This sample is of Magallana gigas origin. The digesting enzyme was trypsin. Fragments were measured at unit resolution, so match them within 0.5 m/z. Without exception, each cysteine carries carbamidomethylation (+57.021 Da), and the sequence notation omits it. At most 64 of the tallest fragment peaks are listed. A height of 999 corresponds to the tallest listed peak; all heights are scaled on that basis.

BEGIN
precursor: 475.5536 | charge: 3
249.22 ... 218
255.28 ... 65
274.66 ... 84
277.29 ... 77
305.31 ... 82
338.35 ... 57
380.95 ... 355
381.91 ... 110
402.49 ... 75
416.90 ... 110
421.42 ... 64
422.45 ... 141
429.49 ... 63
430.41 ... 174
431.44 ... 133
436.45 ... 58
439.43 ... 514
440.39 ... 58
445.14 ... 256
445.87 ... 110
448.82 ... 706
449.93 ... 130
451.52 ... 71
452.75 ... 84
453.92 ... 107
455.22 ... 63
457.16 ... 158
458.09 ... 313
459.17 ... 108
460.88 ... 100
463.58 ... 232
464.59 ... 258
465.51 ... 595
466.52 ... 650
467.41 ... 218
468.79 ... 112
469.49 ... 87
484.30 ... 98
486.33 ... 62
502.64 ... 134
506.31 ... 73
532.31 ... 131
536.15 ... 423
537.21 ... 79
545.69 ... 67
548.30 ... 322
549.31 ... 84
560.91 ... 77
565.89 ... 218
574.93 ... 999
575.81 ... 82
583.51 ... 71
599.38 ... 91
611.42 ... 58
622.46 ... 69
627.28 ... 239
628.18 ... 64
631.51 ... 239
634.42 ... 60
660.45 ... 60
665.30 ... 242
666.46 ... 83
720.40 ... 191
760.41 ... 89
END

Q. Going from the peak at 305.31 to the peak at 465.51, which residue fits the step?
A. Between the peaks lies a gap of 160.20, matching cysteine (C) with carbamidomethylation, for which the residue mass is 160.03.

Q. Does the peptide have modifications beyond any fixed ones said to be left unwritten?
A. No, none to report.

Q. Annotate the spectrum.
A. 305.31 (y3), 465.51 (y4), 536.15 (y5), 665.30 (y6), 439.43 (y8 2+), 574.93 (y10 2+), 277.29 (b2), 548.30 (b4), 274.66 (b4 2+), 760.41 (b6), 380.95 (b6 2+), 445.14 (b7 2+), 560.91 (b9 2+), 611.42 (b10 2+), 627.28 (b5-H2O), 249.22 (a2), 537.21 (y5 13C), 549.31 (b4 13C), 628.18 (b5-H2O 13C), 666.46 (y6 13C)

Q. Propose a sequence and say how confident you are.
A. YIRDPDEACTGK
ID confidence: 99%
Other possibilities: none

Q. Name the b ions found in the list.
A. b2, b4, b6, b7, b9 and b10.

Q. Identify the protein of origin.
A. NAD(P)H oxidase (H2O2-forming) (A0A8W8I9Z0), residues 326 to 337 (shared; other genes: 1).

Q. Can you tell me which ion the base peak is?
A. m/z 574.93 is due to y10 2+, that is, the last 10 residues (RDPDEACTGK), charge 2+.